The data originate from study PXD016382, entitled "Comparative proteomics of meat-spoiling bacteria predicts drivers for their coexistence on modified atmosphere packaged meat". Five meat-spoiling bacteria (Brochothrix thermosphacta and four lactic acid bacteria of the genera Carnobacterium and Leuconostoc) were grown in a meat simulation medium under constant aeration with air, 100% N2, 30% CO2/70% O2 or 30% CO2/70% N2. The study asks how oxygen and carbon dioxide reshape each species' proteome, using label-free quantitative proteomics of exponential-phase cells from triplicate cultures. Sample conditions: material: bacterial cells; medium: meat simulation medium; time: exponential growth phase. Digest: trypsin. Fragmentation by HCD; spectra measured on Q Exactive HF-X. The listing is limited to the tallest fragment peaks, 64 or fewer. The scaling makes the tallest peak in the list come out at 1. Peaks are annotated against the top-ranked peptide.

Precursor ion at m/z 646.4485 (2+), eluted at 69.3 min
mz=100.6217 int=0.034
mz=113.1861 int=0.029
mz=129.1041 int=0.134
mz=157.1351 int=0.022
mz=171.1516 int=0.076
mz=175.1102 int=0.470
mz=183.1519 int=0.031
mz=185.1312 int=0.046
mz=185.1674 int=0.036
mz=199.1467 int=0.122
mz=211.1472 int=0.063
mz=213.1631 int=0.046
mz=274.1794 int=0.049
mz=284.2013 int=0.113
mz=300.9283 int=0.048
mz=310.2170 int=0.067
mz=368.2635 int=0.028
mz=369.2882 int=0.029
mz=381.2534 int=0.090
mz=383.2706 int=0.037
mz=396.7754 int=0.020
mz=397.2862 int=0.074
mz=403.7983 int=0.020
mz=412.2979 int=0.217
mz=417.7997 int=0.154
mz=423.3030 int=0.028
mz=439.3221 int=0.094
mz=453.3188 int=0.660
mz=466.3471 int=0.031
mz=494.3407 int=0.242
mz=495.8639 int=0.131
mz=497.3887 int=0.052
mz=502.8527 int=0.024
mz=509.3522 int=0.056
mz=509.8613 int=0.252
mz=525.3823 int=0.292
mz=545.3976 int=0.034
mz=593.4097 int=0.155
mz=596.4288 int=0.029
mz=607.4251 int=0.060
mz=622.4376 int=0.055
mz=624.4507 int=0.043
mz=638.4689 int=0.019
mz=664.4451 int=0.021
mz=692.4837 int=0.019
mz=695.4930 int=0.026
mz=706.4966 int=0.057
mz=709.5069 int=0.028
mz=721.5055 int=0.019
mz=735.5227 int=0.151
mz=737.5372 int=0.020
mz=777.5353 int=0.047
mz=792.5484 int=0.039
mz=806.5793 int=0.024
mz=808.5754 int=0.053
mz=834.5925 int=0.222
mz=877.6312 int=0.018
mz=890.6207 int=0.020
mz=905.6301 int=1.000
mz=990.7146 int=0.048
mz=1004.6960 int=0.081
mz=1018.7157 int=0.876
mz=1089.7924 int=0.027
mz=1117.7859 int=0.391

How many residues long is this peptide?
The peptide has 13 residues.

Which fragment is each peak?
AL-CO internal at 157.1351; VV-CO internal at 171.1516; y2 at 175.1102; IP-CO internal at 183.1519; AL internal at 185.1312; LV-CO internal at 185.1674; VV internal at 199.1467; IP internal at 211.1472; LV internal at 213.1631; y3 at 274.1794; LGL internal at 284.2013; PLV internal at 310.2170; b7²⁺ at 368.2635; GLIP internal at 381.2534; VALV internal at 383.2706; LGLI internal at 397.2862; b4 at 412.2979; b8²⁺ at 417.7997; IPLV internal at 423.3030; b9²⁺ at 453.3188; PLVAL internal at 494.3407; a5 at 497.3887; b10²⁺ at 509.8613; b5 at 525.3823; PLVALV internal at 593.4097; b6 at 622.4376; b7 at 735.5227; b8 at 834.5925; a9 at 877.6312; b9 at 905.6301; a10 at 990.7146; b10 at 1018.7157; a11 at 1089.7924; b11 at 1117.7859

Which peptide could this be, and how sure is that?
KLGLIPLVALVVG (confidence 0.99)